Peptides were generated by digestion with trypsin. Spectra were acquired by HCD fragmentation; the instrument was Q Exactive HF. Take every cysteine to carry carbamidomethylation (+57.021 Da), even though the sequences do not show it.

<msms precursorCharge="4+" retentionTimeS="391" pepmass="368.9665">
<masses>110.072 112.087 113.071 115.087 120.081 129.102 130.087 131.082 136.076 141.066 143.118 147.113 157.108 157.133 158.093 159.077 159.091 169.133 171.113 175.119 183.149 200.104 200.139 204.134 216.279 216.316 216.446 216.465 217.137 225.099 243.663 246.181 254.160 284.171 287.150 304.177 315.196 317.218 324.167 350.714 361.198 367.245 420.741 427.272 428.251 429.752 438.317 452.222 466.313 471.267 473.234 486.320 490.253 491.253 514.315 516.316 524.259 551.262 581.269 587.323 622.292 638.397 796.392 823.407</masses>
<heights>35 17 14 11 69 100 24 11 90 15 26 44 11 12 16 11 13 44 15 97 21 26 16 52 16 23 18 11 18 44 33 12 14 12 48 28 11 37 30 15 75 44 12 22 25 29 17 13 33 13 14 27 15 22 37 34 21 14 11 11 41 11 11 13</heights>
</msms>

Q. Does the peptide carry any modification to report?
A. Negative.

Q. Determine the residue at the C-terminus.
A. R, arginine.

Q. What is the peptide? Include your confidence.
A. FRPLTGTAGQIRR
Conf.: firm, 99%

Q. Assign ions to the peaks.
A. 112.087: imm. R-NH3, 120.081: imm. F, 157.108: y1-H2O, 158.093: y1-NH3, 175.119: y1, 287.150: b2-NH3, 304.177: b2, 315.196: y5²⁺, 350.714: y6²⁺, 367.245: int. RPL, 420.741: y8-H2O²⁺, 429.752: y8²⁺, 471.267: y9-H2O²⁺, 486.320: a4, 514.315: b4

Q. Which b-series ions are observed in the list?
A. b2 and b4.